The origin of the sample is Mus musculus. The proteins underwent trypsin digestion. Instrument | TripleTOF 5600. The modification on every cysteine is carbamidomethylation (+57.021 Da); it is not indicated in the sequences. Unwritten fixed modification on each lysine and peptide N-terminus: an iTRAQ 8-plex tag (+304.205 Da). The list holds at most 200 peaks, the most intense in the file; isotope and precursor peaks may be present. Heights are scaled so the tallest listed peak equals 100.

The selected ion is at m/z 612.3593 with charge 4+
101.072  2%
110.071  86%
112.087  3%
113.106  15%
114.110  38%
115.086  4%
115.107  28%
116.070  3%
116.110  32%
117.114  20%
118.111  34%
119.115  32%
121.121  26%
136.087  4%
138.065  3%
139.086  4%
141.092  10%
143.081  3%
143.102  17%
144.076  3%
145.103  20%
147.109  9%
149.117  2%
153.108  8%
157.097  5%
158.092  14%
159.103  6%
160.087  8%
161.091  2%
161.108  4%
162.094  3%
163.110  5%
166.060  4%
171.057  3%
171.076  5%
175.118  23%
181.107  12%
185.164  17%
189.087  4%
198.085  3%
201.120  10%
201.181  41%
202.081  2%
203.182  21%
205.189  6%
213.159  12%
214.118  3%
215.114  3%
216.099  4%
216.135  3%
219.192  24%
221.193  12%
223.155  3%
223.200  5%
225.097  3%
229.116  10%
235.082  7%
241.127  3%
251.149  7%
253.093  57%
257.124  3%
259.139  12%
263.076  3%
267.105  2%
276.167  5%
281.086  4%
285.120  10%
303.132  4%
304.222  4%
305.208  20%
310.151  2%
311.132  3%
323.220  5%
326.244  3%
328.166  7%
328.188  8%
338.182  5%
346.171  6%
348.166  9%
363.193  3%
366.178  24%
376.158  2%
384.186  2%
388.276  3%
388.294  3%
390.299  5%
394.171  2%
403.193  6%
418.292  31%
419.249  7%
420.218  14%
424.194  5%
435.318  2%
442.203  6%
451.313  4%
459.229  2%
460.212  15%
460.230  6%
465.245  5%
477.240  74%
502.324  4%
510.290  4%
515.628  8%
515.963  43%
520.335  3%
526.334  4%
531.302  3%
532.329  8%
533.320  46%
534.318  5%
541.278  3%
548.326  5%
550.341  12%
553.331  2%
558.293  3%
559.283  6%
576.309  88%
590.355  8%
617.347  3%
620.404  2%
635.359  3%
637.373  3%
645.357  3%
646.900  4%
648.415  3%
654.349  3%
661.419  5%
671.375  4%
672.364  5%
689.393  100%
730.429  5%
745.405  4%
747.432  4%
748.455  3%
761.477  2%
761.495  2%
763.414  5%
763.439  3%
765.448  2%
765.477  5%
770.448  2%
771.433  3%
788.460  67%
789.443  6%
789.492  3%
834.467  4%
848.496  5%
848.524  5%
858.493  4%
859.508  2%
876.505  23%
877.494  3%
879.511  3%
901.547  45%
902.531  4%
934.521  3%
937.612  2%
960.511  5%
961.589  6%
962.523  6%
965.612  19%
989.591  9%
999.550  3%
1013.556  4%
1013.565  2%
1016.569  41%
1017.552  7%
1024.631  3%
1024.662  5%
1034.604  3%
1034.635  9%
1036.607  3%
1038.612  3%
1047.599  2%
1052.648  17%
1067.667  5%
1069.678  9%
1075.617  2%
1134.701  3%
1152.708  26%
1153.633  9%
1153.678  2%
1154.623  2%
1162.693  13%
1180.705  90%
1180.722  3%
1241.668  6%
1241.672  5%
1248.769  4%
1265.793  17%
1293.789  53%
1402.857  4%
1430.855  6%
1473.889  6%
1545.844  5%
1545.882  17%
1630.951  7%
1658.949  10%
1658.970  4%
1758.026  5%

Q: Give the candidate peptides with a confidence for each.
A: LDKSQIHDIVLVGGSTR
Confidence in the match: very strong, 99%

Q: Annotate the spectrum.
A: y7 at 689.39; b5 at 1180.71; y6 at 576.31; imm. H at 110.07; y5 at 477.24; y8 at 788.46; int HD at 253.09; b6 at 1293.79; b2 at 533.32; y9 at 901.55; b8(3+) at 515.96; y10 at 1016.57; tag reporter at 114.11; tag reporter at 118.11; tag reporter at 119.12; tag reporter at 116.11; b1 at 418.29; tag reporter at 115.11; tag reporter at 121.12; a5 at 1152.71; int IHD at 366.18; y1 at 175.12; tag reporter at 117.11; b3 at 965.61; b4 at 1052.65; int IV-CO at 185.16; a6 at 1265.79; b8 at 1545.88; y5-NH3 at 460.21; tag reporter at 113.11; y4 at 420.22; y1-NH3 at 158.09; b5-H2O at 1162.69; y2-NH3 at 259.14; int IV at 213.16; b9 at 1658.95; int DI at 229.12; int DI-CO at 201.12; b4-H2O at 1034.64; y11 at 1153.63; int IH at 251.15; y3-NH3 at 346.17; y4-NH3 at 403.19; b7 at 1430.86; y6-NH3 at 559.28; b10 at 1758.03; y2 at 276.17; int HDIV at 465.25; int VG at 157.10; a4 at 1024.66; b2 iso1 at 534.32; a1 at 390.30; y7-NH3 at 672.36; int ST-H2O at 171.08; a7 at 1402.86; y7-H2O at 671.38; int ST at 189.09; int KS-H2O at 502.32; int SQ at 216.10; int IH-CO at 223.16; imm. R-NH3 at 112.09; y6-H2O at 558.29; int IVL at 326.24; y8-NH3 at 771.43; b10(2+) at 879.51; int VGG at 214.12; y3 at 363.19; y10-NH3 at 999.55; int HD-CO at 225.10; int SQ-H2O at 198.09; int KS at 520.34; int DKS at 635.36; a3 at 937.61; y5-H2O at 459.23; int ST-CO at 161.09; int GGS at 202.08; int KSQI at 761.48; y8-H2O at 770.45

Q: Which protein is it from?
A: Heat shock cognate 71 kDa protein (Hspa8, P63017), residues 326 to 342.

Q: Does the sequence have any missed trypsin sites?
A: Yes; the enzyme missed 1, after K3.